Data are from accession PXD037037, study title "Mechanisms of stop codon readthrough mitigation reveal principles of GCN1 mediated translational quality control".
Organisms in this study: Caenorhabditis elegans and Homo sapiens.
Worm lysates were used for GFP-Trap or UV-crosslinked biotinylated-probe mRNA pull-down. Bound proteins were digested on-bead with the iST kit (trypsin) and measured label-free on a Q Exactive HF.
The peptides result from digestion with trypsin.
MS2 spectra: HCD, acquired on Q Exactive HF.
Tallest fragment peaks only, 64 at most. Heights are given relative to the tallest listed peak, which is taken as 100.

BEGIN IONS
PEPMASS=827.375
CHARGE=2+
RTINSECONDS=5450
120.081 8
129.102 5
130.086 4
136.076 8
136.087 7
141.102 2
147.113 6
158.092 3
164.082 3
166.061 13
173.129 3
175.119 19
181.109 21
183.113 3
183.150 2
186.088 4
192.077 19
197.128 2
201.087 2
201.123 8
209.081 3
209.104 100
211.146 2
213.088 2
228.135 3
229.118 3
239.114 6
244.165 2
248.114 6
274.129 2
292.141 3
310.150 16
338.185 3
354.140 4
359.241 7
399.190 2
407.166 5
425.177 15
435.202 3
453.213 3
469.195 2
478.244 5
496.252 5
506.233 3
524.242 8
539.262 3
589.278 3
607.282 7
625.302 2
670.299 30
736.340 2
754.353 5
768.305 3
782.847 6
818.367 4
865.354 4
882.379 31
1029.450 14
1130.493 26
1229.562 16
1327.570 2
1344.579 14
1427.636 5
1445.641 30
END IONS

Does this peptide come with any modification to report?
Nope.

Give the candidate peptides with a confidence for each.
* AHTDVTFPDMSNYR | 99%

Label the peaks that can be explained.
120.081 is imm. F; 136.076 is imm. Y; 158.092 is y1-17; 173.129 is internal VT-28; 175.119 is y1; 181.109 is a2; 183.113 is internal VT-18; 201.123 is internal VT; 209.104 is b2; 213.088 is internal PD; 239.114 is internal HT; 292.141 is b3-18; 310.150 is b3; 338.185 is y2; 354.140 is internal HTD; 407.166 is b4-18; 425.177 is b4; 435.202 is y3-17; 453.213 is internal HTDV; 496.252 is a5; 506.233 is b5-18; 524.242 is b5; 539.262 is y4; 607.282 is b6-18; 625.302 is b6; 670.299 is y5; 754.353 is b7-18; 768.305 is y6-17; 782.847 is y13-18^2; 818.367 is parent-18^2; 865.354 is y7-17; 882.379 is y7; 1029.450 is y8; 1130.493 is y9; 1229.562 is y10; 1327.570 is y11-17; 1344.579 is y11; 1427.636 is y12-18; 1445.641 is y12

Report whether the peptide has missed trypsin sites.
The peptide contains none.

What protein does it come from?
Cytochrome b-c1 complex subunit Rieske, mitochondrial (isp-1, O44512, Caenorhabditis elegans), residues 79 to 92.

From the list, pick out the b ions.
b2, b3, b4, b5 and b6.

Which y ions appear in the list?
y1, y2, y4, y5, y7, y8, y9, y10, y11 and y12.